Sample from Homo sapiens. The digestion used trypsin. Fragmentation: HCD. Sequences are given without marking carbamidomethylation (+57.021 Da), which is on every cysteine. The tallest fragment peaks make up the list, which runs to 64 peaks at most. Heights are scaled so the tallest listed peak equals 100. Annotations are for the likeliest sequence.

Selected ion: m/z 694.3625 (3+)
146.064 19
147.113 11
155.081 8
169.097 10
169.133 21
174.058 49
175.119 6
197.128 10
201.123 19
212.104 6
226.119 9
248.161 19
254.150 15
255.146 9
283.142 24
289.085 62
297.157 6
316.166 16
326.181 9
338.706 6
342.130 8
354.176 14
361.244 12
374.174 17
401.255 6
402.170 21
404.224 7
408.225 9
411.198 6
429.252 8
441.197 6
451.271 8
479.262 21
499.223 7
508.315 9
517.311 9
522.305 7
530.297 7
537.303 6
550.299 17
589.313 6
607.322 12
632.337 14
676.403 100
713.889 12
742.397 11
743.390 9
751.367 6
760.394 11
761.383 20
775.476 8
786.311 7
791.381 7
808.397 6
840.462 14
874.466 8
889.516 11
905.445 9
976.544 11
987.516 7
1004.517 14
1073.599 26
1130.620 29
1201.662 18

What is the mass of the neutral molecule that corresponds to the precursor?
(m/z − 1.00728) × 3 = 2080.066 Da.

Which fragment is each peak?
y1 147.113
y2 248.161
y3 361.244
y4 508.315
y6 676.403
y6 2+ 338.706
y7 775.476
y8 889.516
y9 976.544
y10 1073.599
y10 2+ 537.303
y11 1130.620
y12 1201.662
y15 2+ 713.889
y16 2+ 742.397
y18 2+ 840.462
b1 174.058
b2 289.085
b3 402.170
b4 499.223
b8-H2O 791.381
a1 146.064
a3 374.174
GP internal 155.081
PA internal 169.097
PV-CO internal 169.133
PV internal 197.128
GPG internal 212.104
PGA internal 226.119
PVG internal 254.150
GPGA internal 283.142
PGAA internal 297.157
PAF internal 316.166
PGAAG internal 354.176
PVGPG internal 408.225
PAFL internal 429.252
PVGPGA internal 479.262
PAFLT internal 530.297

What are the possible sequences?
(+42.01)-MDLPVGPGAAGPSNVPAFLTK
Conf.: confident

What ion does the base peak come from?
m/z 676.403 is labelled y6, which refers to the last 6 residues (PAFLTK), charge 1+.

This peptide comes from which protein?
Heat shock factor protein 1 (HSF1, Q00613), residues 1 to 21.

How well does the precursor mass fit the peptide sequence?
The deviation from the calculated m/z of 694.3627 is -0.3 ppm.

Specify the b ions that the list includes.
b1, b2, b3 and b4.